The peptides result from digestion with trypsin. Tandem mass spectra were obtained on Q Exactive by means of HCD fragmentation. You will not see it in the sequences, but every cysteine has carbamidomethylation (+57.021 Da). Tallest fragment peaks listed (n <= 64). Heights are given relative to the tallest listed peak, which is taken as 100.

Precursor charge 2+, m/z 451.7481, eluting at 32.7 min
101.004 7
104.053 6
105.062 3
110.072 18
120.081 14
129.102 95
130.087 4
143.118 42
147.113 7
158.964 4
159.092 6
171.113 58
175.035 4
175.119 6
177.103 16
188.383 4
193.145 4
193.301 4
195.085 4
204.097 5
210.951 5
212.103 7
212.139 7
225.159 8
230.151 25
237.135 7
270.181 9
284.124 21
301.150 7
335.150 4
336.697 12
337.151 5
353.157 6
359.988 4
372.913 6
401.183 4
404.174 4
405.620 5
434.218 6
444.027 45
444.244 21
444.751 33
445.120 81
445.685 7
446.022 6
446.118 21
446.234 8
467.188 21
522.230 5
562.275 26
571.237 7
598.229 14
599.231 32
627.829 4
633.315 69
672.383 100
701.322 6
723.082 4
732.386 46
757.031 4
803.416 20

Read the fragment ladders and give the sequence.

The uncharged mass of the precursor at m/z 451.7481 (2+) is 901.482 Da.

The y series goes from the C-terminus, and its starting value is water plus a proton (19.018):
y1 175.119: +156.101 = R
y2 335.150: +160.031 = C(+57.02)
y3 434.218: +99.068 = V
y4 562.275: +128.057 = Q
y5 633.315: +71.040 = A
y6 732.386: +99.071 = V
y7 803.416: +71.030 = A
From: last y ion; to: whole peptide (MH+); difference: 99.07 = V

b series, N-terminal end first, starting from the mass of a proton (1.007):
b2 171.113: +170.106 = maybe A + V, or G + L/I; order not shown
b3 270.181: +99.068 = V

The matched sequence, VAVAQVCR, has a theoretical mass of 901.480 Da.

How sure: almost certain, 99%
Peak annotations:
633.315	y5
171.113	b2
732.386	y6
143.118	a2
562.275	y4
803.416	y7
270.181	b3
175.119	y1
434.218	y3
335.150	y2